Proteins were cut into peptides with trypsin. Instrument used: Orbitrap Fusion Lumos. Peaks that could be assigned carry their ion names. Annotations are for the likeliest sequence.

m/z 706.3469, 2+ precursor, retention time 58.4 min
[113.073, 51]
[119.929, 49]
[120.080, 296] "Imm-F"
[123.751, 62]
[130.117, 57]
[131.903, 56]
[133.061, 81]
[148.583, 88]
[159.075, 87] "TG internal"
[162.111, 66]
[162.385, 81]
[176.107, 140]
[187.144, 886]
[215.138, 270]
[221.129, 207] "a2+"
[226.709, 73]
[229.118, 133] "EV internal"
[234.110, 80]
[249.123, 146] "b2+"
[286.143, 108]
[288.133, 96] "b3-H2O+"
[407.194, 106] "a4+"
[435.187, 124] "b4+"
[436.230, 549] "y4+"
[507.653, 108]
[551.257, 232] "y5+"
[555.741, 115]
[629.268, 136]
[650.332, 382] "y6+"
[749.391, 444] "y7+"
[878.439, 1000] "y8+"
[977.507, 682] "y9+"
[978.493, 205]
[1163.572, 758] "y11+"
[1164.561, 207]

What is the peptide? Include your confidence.
#1 FTGEVEVVDGGFR [99%]

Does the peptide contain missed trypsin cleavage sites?
It has none.

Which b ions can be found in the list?
b2 and b4.

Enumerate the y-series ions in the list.
y4, y5, y6, y7, y8, y9 and y11.